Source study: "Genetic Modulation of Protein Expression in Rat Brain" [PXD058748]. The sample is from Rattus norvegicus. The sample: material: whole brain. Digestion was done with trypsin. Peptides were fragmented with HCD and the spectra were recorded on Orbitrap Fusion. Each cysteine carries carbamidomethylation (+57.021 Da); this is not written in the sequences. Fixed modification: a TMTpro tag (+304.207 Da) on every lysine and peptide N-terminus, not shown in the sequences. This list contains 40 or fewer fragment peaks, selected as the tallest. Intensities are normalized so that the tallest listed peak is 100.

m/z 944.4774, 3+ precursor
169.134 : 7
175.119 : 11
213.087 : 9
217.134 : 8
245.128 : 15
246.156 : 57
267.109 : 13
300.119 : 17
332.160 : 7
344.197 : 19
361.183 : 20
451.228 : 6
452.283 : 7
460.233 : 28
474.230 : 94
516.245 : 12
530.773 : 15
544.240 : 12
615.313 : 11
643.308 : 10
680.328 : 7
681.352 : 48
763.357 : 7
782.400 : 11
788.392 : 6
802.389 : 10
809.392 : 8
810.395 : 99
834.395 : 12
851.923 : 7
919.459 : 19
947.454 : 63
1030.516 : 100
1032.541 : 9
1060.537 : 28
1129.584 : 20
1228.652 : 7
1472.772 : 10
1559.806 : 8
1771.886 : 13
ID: FNDEHIPDSPFVVPVASLSDDAR 99%
Calculated monoisotopic mass: 2830.4098 Da
Precursor error: +0.2 ppm
Observed mass: 2830.410 Da
Residues whose order the peaks leave open: N2-D3, P7-D8, P10-F11, P14-V15, S17-D20
Fragment ions: {"175.119": "y1", "213.087": "internal PD", "217.134": "internal PF-CO", "245.128": "internal PF", "246.156": "y2", "267.109": "internal EH", "300.119": "internal PDS", "332.160": "internal SPF", "344.197": "internal PFV", "361.183": "y3", "452.283": "b1", "474.230": "b5++", "530.773": "b6++", "544.240": "internal PDSPF", "643.308": "internal PDSPFV", "680.328": "b9++", "681.352": "b3", "763.357": "y7", "782.400": "a4", "802.389": "b11++", "810.395": "b4", "834.395": "y8", "851.923": "b12++", "919.459": "a5", "947.454": "b5", "1030.516": "y10", "1032.541": "a6", "1060.537": "b6", "1129.584": "y11", "1228.652": "y12", "1472.772": "y14", "1559.806": "y15", "1771.886": "y17"}